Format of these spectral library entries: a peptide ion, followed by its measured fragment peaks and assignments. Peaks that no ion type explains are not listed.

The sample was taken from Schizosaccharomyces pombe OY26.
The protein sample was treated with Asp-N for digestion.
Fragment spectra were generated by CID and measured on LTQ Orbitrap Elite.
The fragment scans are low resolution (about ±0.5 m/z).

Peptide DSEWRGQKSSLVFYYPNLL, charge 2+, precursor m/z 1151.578
456.25 46 y4
457.34 10 y4 iso1
619.39 34 y5
674.25 10 b5
831.27 12 a7
842.40 10 b7-NH3 or b14²⁺
859.25 25 b7
986.23 15 y16²⁺
987.41 31 b8
988.43 21 b8 iso1
1028.52 11 y8
1086.12 30 b18²⁺
1094.14 32 y18²⁺
1274.58 26 b11
1275.69 16 b11 iso1
1345.70 15 a12
1373.67 100 b12
1374.70 59 b12 iso1
1520.68 50 b13
1521.73 24 b13 iso1
1655.81 10 a14
1683.79 55 b14
1684.81 53 b14 iso1
1846.88 94 b15
1847.96 100 b15 iso1
P(correct): 99%

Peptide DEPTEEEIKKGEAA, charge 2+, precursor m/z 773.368
457.26 4 y5-H2O
475.15 5 y5
552.46 8 y10²⁺
586.26 6 y6-NH3
603.38 10 y6
604.58 3 y6 iso1
651.50 100 y12²⁺
699.39 4 y7-NH3
707.11 26 y13-H2O²⁺
716.15 22 y13²⁺
827.51 3 y8-H2O
845.58 9 y8
846.53 3 y8 iso1
943.62 4 b8
974.49 9 y9
975.66 5 y9 iso1
1103.66 5 y10
1199.68 2 b10
1204.60 4 y11
P(correct): 99%

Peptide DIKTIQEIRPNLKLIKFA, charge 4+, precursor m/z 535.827
200.98 15 a2
415.03 15 b7²⁺
438.40 26 y11³⁺
561.83 16 y14³⁺
591.42 20 y5
592.36 5 y5 iso1
595.76 42 y15³⁺
635.62 13 b16³⁺
638.39 100 y16³⁺
654.81 9 b11²⁺
657.10 11 y11²⁺
711.56 9 b12²⁺
721.46 8 y12²⁺
785.92 26 y13²⁺
892.73 7 y15²⁺
P(correct): 99%

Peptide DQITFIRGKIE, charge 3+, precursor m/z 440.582
226.05 4 b2-H2O
227.06 4 b2-NH3
244.10 12 b2
301.81 2 y5²⁺
358.41 5 y6²⁺
482.53 43 y8²⁺
539.02 100 y9²⁺
602.81 2 y10²⁺
P(correct): 99%